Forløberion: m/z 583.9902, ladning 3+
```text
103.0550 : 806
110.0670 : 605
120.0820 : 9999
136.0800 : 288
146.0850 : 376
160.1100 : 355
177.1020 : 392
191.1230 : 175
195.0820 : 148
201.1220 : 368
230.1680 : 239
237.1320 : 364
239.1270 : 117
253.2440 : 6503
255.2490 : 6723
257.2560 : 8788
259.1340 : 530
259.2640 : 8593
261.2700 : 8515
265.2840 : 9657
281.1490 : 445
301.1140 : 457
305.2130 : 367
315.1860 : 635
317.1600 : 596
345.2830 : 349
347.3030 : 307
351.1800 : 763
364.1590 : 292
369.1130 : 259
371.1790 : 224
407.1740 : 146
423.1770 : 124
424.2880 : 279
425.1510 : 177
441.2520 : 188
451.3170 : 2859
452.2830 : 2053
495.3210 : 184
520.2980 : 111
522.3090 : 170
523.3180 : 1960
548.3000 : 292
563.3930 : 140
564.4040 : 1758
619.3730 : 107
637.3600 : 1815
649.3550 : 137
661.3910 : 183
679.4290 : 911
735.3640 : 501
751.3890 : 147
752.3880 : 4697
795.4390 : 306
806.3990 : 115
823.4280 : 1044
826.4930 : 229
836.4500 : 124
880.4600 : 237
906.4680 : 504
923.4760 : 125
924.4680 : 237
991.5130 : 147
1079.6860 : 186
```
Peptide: [+304.2071]-FANDATFDIK[+304.2071]
How sure: very strong
Runners-up: none found
Mods: a TMTpro tag on the N-terminus and a TMTpro tag on K10 | Calculated mass: 1748.9594 Da | Mass error: -6.1 ppm | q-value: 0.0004 | Taxon: Cricetulus griseus | Specificity: one end was not made by the enzyme | Residues whose order the peaks leave open: none
Peak assignments: 451.3170 = y1, 564.4040 = y2, 679.4290 = y3, 826.4930 = y4, 452.2830 = b1, 523.3180 = b2, 637.3600 = b3, 752.3880 = b4, 823.4280 = b5, 924.4680 = b6, 548.3000 = y7-H2O^2, 735.3640 = b4-NH3, 806.3990 = b5-NH3, 906.4680 = b6-H2O, 424.2880 = a1, 495.3210 = a2, 301.1140 = int. AND, 120.0820 = imm(F), 305.2130 = cleaved tag

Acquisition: Organism of origin: Cricetulus griseus. Conditions of this sample: run type: fraction series; strain: CHO-K1 GS; material: cells; extract: tryptic peptides, high pH reversed-phase fraction; fraction: fraction 3. The digesting enzyme was trypsin. Acquisition was done on timsTOF Pro.